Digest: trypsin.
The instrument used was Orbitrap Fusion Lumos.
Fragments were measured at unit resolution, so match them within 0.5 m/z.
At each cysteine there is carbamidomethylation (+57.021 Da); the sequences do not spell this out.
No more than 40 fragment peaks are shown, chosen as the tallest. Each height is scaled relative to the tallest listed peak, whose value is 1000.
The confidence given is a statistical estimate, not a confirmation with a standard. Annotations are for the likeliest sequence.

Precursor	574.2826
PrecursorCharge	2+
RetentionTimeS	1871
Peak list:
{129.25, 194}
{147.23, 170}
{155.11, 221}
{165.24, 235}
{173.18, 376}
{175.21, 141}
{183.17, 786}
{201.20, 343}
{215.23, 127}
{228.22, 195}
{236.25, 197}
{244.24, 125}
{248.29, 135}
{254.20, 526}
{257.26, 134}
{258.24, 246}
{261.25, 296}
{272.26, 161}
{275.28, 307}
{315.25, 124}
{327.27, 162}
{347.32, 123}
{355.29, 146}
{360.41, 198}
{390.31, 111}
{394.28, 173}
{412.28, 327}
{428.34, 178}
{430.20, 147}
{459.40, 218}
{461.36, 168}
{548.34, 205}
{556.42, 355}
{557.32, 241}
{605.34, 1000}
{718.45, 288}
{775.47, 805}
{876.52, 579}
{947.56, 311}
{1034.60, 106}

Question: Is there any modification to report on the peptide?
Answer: Yes, list acetylation on the N-terminus.

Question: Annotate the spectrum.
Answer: 129.25 y1-18; 147.23 y1; 173.18 a2; 183.17 b2-18; 201.20 b2; 244.24 a3; 254.20 b3-18; 257.26 y2-18; 258.24 y2-17; 272.26 b3; 275.28 y2; 355.29 b4-18; 390.31 y3; 412.28 b5-18; 430.20 b5; 548.34 y5; 605.34 y6; 718.45 y7; 775.47 y8; 876.52 y9; 947.56 y10; 1034.60 y11

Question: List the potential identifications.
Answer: [Acetyl]-ASATGLGGTDQK
Confidence in the match: fairly high

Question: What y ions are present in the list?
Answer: y1, y2, y3, y5, y6, y7, y8, y9, y10 and y11.

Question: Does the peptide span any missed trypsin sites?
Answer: None.